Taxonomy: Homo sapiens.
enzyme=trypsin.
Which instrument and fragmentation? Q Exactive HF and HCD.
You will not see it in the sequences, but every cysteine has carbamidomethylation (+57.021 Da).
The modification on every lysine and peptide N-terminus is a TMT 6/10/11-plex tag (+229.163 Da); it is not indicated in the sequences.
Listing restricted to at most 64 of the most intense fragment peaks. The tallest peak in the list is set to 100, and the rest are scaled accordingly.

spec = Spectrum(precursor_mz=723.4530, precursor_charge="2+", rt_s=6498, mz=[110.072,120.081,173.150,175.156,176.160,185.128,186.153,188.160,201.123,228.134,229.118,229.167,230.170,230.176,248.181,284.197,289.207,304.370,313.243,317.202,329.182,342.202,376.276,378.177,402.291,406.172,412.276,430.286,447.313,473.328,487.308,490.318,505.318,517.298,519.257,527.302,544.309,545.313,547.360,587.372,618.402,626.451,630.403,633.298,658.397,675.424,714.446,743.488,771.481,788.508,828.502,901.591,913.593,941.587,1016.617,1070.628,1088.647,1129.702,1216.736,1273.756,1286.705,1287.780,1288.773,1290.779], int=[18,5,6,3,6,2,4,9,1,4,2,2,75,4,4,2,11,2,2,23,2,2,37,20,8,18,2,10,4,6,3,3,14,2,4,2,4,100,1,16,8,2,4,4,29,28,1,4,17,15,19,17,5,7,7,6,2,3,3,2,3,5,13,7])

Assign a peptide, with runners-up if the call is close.
SLDLLGLEK (secure, 99%)

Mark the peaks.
{"y1": 376.276, "y2": 505.318, "y3": 618.402, "y4": 675.424, "y5": 788.508, "y6": 901.591, "y7": 1016.617, "y8": 1129.702, "b1": 317.202, "b2": 430.286, "b3": 545.313, "b4": 658.397, "b5": 771.481, "b6": 828.502, "b7": 941.587, "b8": 1070.628, "y2-H2O": 487.308, "b2-H2O": 412.276, "b3-H2O": 527.302, "a1": 289.207, "a2": 402.291, "a4": 630.403, "a5": 743.488, "a7": 913.593, "parent-H2O^2+": 714.446, "internal-LD-CO": 201.123, "internal-LD": 229.118, "internal-LLG": 284.197, "internal-LDL": 342.202, "intact tag": 230.170}

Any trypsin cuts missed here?
There are none.